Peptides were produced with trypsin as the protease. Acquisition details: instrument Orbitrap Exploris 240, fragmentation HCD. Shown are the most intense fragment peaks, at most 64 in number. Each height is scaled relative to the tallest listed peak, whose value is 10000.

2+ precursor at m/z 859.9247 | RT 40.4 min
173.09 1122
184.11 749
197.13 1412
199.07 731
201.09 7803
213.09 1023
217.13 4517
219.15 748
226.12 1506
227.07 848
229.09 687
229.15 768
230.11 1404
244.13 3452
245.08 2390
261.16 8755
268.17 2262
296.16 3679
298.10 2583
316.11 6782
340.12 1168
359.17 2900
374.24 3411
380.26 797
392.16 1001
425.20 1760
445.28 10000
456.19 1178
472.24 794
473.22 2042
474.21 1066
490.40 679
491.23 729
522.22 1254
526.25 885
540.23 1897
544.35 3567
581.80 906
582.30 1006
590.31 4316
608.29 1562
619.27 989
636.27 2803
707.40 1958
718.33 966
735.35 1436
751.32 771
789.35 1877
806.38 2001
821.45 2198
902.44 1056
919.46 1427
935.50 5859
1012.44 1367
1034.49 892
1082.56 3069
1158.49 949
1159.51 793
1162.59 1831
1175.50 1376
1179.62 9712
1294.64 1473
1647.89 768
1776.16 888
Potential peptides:
1) [-17.0265]-QLAEDPFNNYVALNK - 0.99
Monoisotopic mass: 1717.8312 Da; Precursor neutral mass: 1717.835 Da
Matched peaks:
| m/z | ion |
|---|---|
| 445.28 | y(4) |
| 1179.62 | y(10) |
| 261.16 | y(2) |
| 201.09 | AE internal |
| 316.11 | AED internal |
| 935.50 | y(8) |
| 590.31 | y(10) 2+ |
| 296.16 | b(3) |
| 544.35 | y(5) |
| 244.13 | y(2)-NH3 |
| 374.24 | y(3) |
| 1082.56 | y(9) |
| 359.17 | PFN internal |
| 636.27 | PFNNY internal |
| 298.10 | AED-H2O internal |
| 245.08 | ED internal |
| 268.17 | a(3) |
| 821.45 | y(7) |
| 473.22 | PFNN internal |
| 540.23 | b(5) |
| 1162.59 | y(10)-NH3 |
| 425.20 | b(4) |
| 1294.64 | y(11) |
| 735.35 | PFNNYV internal |
| 197.13 | a(2) |
| 1175.50 | b(10) |
| 1012.44 | b(9) |
| 522.22 | b(5)-H2O |
| 173.09 | AE-CO internal |
| 213.09 | DP internal |
| 582.30 | y(10)-NH3 2+ M+1 |
| 392.16 | NNY internal |
| 619.27 | b(6)-H2O |
| 1158.49 | b(10)-NH3 |
| 581.80 | y(10)-NH3 2+ |
| 227.07 | ED-H2O internal |
| 229.09 | NN internal |